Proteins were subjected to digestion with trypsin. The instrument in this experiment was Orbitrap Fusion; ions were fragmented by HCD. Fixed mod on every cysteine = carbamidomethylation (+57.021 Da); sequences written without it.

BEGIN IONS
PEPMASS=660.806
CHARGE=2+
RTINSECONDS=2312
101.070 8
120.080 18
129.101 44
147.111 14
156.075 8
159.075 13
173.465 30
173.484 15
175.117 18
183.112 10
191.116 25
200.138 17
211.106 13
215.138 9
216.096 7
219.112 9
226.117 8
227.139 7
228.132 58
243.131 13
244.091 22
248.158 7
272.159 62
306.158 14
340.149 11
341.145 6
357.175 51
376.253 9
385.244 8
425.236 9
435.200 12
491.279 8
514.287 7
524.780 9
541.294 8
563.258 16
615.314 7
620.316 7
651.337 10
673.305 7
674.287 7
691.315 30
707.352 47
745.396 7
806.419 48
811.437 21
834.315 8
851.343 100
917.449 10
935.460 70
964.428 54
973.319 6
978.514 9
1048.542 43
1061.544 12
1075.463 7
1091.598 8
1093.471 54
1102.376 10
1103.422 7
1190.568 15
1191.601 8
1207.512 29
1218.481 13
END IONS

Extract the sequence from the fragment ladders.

Precursor: m/z 660.806; charge: 2+; neutral mass: 1319.597 Da.

y series, C-terminal end first, starting from the mass of water plus a proton (19.018):
y1 175.117: +156.099 = R
y2 306.158: +131.041 = M
y3 435.200: +129.042 = E
y4 563.258: +128.058 = Q
y5 691.315: +128.057 = Q
y6 851.343: +160.028 = C(+57.02)
y7 964.428: +113.085 = L/I
y8 1093.471: +129.043 = E
y9 1207.512: +114.041 = N
Gap from the last y ion to MH+: 113.09 = L/I

b series from the N-terminal end, starting value H+ (1.007):
b2 228.132: +227.125 = a gap consistent with A + R, or L/I + N, or Q + V
b3 357.175: +129.043 = E

The peptide in the match is INELCQQEMR, at 1319.596 Da by calculation. The masses do not tell L from I, so that choice is not read from the ladders.

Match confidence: 99%
Ion assignments: 175.12 y1, 306.16 y2, 435.20 y3, 563.26 y4, 691.32 y5, 851.34 y6, 964.43 y7, 1093.47 y8, 1207.51 y9, 228.13 b2, 357.18 b3, 673.31 y5-H2O, 674.29 y5-NH3, 834.32 y6-NH3, 1075.46 y8-H2O, 211.11 b2-NH3, 340.15 b3-NH3, 200.14 a2, 215.14 int(EL-CO), 216.10 int(NE-CO), 243.13 int(EL), 244.09 int(NE), 101.07 immonium Q